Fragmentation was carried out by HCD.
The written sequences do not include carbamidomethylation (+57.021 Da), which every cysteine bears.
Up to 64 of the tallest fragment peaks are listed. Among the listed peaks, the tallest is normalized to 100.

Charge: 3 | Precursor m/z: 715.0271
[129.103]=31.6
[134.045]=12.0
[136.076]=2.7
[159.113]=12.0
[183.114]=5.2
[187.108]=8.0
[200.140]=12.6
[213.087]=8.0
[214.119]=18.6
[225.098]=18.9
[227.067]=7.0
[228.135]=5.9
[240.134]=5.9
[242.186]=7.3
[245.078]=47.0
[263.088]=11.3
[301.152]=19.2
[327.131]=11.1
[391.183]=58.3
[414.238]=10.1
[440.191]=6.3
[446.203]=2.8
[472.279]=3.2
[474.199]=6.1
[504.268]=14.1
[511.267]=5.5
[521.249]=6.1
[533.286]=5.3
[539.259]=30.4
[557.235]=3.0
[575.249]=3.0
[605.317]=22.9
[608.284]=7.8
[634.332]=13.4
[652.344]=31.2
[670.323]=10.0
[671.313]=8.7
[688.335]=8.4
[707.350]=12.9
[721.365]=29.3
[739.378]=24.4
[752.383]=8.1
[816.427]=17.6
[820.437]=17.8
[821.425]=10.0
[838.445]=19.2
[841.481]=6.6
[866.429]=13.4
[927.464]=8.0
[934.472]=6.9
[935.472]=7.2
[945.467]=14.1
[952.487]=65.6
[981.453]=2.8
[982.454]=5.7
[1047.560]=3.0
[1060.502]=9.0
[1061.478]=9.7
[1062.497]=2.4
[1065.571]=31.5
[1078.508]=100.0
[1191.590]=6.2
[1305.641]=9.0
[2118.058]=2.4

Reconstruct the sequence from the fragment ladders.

Since the precursor at m/z 715.0271 has charge 3+, its neutral mass is 2142.059 Da.

y series, C-terminal residue first, counted from water plus a proton (19.018):
y1 134.045: +115.027 = D
y2 263.088: +129.043 = E
y3 391.183: +128.095 = K
y4 504.268: +113.085 = L/I
y5 605.317: +101.049 = T
y6 752.383: +147.066 = F
y7 866.429: +114.046 = N
y8 981.453: +115.024 = D
y9 1078.508: +97.055 = P
y10 1191.590: +113.082 = L/I
y11 1305.641: +114.051 = N
Last y -> MH+ (whole peptide): 837.43 = an open gap

b series, read from the N-terminus, starting from a proton (1.007):
b2 225.098: +224.091 = a gap consistent with H + S
b4 440.191: +215.093 = a gap consistent with N + T, or Q + S
b5 539.259: +99.068 = V
b6 652.344: +113.085 = L/I
b7 739.378: +87.034 = S
b8 838.445: +99.067 = V
b9 952.487: +114.042 = N
b10 1065.571: +113.084 = L/I

That gives <gap 224.091><gap 215.093>VLSVNLPDNFTLKED; these steps do not settle the rest. L stands for leucine or isoleucine, which have the same mass.

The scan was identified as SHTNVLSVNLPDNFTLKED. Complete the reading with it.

- SH: calculated 224.091, observed 224.091
- TN: calculated 215.091, observed 215.093
Its calculated mass is 2142.059 Da, and the precursor gives 2142.059.

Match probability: 0.99
Fragment matches: 134.045 y1, 159.113 int(SV-CO), 187.108 int(SV), 200.140 int(NL-CO), 213.087 int(PD), 214.119 int(NV), 225.098 b2, 228.135 int(NL), 242.186 int(LK), 245.078 y2-H2O, 263.088 y2, 301.152 int(SVN), 327.131 int(PDN), 391.183 y3, 414.238 int(NVLS), 440.191 b4, 472.279 int(TLKE), 474.199 int(PDNF), 504.268 y4, 511.267 a5, 521.249 b5-H2O, 533.286 b10++, 539.259 b5, 575.249 int(PDNFT), 605.317 y5, 634.332 b6-H2O, 652.344 b6, 688.335 int(PDNFTL), 721.365 b7-H2O, 739.378 b7, 752.383 y6, 820.437 b8-H2O, 821.425 b8-NH3, 838.445 b8, 866.429 y7, 934.472 b9-H2O, 935.472 b9-H2O 13C, 952.487 b9, 981.453 y8, 1047.560 b10-H2O, 1060.502 y9-H2O, 1061.478 y9-NH3, 1065.571 b10, 1078.508 y9, 1191.590 y10, 1305.641 y11